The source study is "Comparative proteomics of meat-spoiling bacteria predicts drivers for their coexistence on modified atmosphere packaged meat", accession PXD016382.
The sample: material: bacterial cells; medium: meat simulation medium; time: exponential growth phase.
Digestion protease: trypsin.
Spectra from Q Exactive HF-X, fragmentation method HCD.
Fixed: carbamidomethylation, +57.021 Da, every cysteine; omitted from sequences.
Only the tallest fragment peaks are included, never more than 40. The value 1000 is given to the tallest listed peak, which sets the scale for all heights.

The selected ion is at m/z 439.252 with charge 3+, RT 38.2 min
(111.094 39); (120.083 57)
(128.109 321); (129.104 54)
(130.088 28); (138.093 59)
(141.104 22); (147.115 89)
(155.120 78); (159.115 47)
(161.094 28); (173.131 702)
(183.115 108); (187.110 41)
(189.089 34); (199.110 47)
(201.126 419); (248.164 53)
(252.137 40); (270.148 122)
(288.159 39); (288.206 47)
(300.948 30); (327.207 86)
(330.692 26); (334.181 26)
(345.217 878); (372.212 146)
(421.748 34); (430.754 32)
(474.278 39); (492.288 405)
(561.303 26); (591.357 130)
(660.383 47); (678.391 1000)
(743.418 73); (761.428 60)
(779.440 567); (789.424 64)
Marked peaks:
789.424 → y7
288.206 → y2
561.303 → y5
141.104 → b3-H2O²⁺
Best hit: LKGVEVEASDLR - 55%; else none of these - 45%
Measured neutral mass: 1314.734 Da